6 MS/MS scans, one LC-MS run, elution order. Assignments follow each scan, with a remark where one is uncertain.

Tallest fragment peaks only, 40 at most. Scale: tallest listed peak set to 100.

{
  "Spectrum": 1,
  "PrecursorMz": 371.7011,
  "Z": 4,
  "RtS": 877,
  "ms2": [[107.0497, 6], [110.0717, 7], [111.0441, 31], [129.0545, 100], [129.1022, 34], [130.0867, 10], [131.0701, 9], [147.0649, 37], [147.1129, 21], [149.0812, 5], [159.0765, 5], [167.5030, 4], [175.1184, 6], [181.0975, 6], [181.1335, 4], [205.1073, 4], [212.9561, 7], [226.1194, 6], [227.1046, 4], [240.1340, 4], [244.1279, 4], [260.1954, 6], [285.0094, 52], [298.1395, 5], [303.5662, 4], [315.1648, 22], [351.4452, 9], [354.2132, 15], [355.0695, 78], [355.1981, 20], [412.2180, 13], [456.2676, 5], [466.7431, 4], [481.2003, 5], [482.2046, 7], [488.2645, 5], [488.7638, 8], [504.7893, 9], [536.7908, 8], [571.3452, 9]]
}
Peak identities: 147.1129 is y1 +K | 571.3452 is y5 | 488.2645 is y8^2 +M[+15.9949]EK | 536.7908 is y9^2 +P | 244.1279 is b2 +KD | 315.1648 is b3 +A | 412.2180 is b4 +P | 129.1022 is y1-18 | 130.0867 is y1-17 | 504.7893 is y9-64^2 | 226.1194 is b2-18 | 227.1046 is b2-17 | 298.1395 is b3-17 | 149.0812 is b3-18^2
Shortlist:
1) KDAPPM[+15.9949]EKPEVVK	99%
Bonds covered: 6 of 12
Protein's organism: Bos taurus
Neutral mass: 1482.775 Da
Residues the ladder does not order: K1-D2, M6-K8, P9-V12

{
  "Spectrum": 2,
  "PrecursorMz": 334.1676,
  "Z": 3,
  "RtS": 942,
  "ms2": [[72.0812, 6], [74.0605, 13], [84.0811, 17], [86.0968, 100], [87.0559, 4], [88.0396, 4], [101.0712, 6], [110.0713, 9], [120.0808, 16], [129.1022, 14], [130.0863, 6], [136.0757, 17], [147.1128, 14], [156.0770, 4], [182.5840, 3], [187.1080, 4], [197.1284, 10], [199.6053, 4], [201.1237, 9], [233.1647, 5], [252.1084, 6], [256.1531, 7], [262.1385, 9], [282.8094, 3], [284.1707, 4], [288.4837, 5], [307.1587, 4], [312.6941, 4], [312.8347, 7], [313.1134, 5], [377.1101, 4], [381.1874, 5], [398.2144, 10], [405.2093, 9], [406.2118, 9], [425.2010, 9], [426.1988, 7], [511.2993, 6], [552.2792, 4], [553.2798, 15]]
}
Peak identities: 147.1128 is y1 +K | 74.0605 is y1^2 | 284.1707 is y2 +H | 398.2144 is y3 +N | 511.2993 is y4 +L | 256.1531 is y4^2 | 312.6941 is y5^2 +I | 377.1101 is b3 +M[+15.9949]ND | 129.1022 is y1-18 | 130.0863 is y1-17 | 381.1874 is y3-17 | 313.1134 is b3-64 | 426.1988 is b4-64 | 312.8347 is prec-64^3 | 252.1084 is int. NH | 84.0811 is K-17 immonium | 86.0968 is L/I immonium | 87.0559 is N immonium | 88.0396 is D immonium | 110.0713 is H immonium
Shortlist:
1) M[+15.9949]NDILNHK	99%
Bonds covered: 5 of 7
Protein's organism: Bos taurus
Neutral mass: 999.481 Da
Residues the ladder does not order: M1-D3

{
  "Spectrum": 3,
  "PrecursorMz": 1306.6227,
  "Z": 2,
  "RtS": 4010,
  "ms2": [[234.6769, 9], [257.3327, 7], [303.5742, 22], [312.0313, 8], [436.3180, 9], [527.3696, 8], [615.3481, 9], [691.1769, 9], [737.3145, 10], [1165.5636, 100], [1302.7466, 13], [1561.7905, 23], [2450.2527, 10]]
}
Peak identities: 1165.5636 is y10 | 1561.7905 is y14 | 737.3145 is b6
Shortlist:
1) FAM[+15.9949]ELEGEQPLSVPPSTNSMLYR	60%
Neutral mass: 2611.231 Da

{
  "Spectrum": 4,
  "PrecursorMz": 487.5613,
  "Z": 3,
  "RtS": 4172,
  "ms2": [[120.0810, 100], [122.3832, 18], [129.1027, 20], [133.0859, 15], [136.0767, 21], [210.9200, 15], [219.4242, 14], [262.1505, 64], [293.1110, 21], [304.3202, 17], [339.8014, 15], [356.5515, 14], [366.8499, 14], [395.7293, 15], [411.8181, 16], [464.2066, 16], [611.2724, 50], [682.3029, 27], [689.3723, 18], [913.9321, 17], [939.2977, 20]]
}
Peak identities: 262.1505 is y2 +SR | 464.2066 is y4 +SD | 611.2724 is y5 +F | 293.1110 is b2 +YE | 682.3029 is b5 +ELF | 120.0810 is F immonium | 136.0767 is Y immonium
Shortlist:
1) YEELFPAFSDSR	90%
Bonds covered: 5 of 11
Protein's organism: Bos taurus
Neutral mass: 1459.662 Da
Residues the ladder does not order: Y1-E2, E3-F5, P6-A7, S9-D10, S11-R12

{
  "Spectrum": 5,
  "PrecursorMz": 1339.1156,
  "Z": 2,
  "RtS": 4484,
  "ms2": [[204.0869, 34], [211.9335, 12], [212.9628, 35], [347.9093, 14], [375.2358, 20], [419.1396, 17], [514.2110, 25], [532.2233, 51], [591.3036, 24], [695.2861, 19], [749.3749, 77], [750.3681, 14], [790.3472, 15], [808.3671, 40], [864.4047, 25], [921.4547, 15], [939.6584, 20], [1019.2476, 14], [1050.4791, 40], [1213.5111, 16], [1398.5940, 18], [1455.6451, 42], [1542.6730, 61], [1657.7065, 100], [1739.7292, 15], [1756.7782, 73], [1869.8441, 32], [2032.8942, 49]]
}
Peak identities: 375.2358 is y3 +VTR | 591.3036 is y5 +TD | 749.3749 is y7 +GT | 864.4047 is y8 +D | 1050.4791 is y9 +W | 1455.6451 is y13 | 1542.6730 is y14 +S | 1657.7065 is y15 +D | 1756.7782 is y16 +V | 1869.8441 is y17 +L | 2032.8942 is y18 +Y | 532.2233 is b5 | 808.3671 is b7 +IY | 921.4547 is b8 +L | 1739.7292 is y16-17 | 514.2110 is b5-18 | 790.3472 is b7-18 | 419.1396 is int. SSDE
Shortlist:
1) LSSDEIYLVDSGGQYWDGTTDVTR	99%
Bonds covered: 12 of 23
Protein's organism: Bos taurus
Neutral mass: 2676.217 Da
Residues the ladder does not order: L1-E5, G12-Y15, G18-T19, T20-D21, V22-R24

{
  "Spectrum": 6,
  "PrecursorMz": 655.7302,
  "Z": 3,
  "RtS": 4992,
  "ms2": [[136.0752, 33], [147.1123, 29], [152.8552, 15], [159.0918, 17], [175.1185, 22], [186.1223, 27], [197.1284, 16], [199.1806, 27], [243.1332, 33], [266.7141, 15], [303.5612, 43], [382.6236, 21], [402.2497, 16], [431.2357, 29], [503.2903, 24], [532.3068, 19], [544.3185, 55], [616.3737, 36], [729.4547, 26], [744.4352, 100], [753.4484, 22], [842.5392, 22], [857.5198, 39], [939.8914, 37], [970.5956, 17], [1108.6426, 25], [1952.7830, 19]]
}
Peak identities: 175.1185 is y1 +R | 431.2357 is y3 +QQ | 544.3185 is y4 +I | 744.4352 is y6 +SL | 857.5198 is y7 +L | 970.5956 is y8 +I | 753.4484 is b7
Shortlist:
1) VKEPLSVLEILSLIQQR	90%
Bonds covered: 7 of 16
Protein's organism: Bos taurus
Neutral mass: 1964.169 Da
Residues the ladder does not order: V1-V7, L8-E9, S12-L13

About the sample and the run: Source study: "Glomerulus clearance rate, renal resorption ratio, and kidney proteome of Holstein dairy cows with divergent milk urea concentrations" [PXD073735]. The sample was taken from Bos taurus. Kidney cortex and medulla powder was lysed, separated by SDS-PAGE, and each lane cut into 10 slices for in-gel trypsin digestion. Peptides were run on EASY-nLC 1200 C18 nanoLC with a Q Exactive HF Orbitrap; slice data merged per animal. The sample: strain: German Holstein; material: kidney cortex and medulla; medium: total mixed ration, 15% crude protein. Proteins were cut into peptides with trypsin. Note that the instrument was Q Exactive HF.